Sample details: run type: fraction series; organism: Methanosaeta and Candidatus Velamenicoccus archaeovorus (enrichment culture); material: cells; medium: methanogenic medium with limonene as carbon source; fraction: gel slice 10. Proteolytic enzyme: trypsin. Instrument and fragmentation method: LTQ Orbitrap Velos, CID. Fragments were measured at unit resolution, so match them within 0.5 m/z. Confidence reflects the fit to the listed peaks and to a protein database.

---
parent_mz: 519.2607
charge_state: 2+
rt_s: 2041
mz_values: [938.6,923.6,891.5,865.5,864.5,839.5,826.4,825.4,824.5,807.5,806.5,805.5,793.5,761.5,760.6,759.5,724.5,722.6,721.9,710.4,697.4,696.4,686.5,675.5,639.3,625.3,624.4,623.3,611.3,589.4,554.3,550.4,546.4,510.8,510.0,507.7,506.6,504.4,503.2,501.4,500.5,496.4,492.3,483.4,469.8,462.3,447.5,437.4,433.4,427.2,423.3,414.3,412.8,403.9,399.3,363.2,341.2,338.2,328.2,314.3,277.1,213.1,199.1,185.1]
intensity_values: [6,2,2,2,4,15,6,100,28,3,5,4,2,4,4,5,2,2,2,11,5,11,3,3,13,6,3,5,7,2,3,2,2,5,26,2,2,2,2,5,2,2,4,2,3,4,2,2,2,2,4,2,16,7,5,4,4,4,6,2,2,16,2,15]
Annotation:
ion	m/z
y(3) +SEK	363.2
y(4) +E	492.3
y(5) +F	639.3
y(6) +A	710.4
y(7) +D	825.4
y(8) +L	938.6
y(8)^2	469.8
b(2) +VL	213.1
b(3) +D	328.2
b(4) +A	399.3
b(5) +F	546.4
b(6) +E	675.5
b(8) +SE	891.5
a(2)	185.1
parent-H2O^2	510.0
y(7) M+1	826.4
Peptide matches: {"VLDAFESEK": 0.99}
Molecular formula: C46H72N10O17
Theoretical neutral mass: 1036.5077 Da
Precursor mass error: -0.8 ppm
Observed mass: 1036.507 Da
Residues whose order the peaks leave open: S7-E8